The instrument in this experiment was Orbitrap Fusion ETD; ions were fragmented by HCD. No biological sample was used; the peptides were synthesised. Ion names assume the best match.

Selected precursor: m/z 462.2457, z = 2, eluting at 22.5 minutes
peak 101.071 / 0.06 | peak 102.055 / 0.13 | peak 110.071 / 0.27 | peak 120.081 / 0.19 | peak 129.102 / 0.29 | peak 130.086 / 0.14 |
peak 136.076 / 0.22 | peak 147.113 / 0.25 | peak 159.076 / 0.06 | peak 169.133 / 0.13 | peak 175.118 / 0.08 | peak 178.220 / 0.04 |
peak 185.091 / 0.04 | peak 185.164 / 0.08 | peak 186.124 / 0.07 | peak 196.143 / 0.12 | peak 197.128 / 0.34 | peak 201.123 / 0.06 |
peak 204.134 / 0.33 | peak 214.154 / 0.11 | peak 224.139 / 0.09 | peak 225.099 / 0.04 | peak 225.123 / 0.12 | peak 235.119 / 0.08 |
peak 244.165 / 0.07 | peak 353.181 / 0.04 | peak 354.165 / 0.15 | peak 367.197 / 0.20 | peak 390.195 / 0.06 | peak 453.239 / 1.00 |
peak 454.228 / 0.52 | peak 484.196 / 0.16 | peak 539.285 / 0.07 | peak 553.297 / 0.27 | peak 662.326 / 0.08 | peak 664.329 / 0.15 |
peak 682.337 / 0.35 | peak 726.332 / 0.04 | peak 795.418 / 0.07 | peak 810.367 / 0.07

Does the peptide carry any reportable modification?
Modifications to report: none.

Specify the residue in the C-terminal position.
K, lysine.

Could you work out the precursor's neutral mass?
922.477 Da; that is (m/z − 1.00728) times 2.

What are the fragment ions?
| m/z | ion |
|---|---|
| 147.113 | y1+ +K |
| 204.134 | y2+ +G |
| 367.197 | y3+ +Y |
| 454.228 | y4+ +S |
| 553.297 | y5+ +V |
| 682.337 | y6+ +E |
| 795.418 | y7+ +L |
| 129.102 | y1-H2O+ |
| 130.086 | y1-NH3+ |
| 186.124 | y2-H2O+ |
| 664.329 | y6-H2O+ |
| 224.139 | b2-H2O+ |
| 225.123 | b2-NH3+ |
| 353.181 | b3-H2O+ |
| 354.165 | b3-NH3+ |
| 539.285 | b5-H2O+ |
| 101.071 | a1+ |
| 214.154 | a2+ |
| 453.239 | precursor-H2O++ |
| 102.055 | imm(E) |
| 136.076 | imm(Y) |

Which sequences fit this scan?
{"QLEVSYGK": "99%"}

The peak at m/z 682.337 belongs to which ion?
The ion y6+ gives the peak at m/z 682.337; it corresponds to the last 6 residues (EVSYGK), charge 1+.

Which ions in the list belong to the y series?
y1, y2, y3, y4, y5, y6 and y7.

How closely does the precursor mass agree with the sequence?
The error is +0.9 ppm relative to the theoretical m/z of 462.2453.

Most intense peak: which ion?
The peak at m/z 453.239 is precursor-H2O++: the whole peptide after loss of water.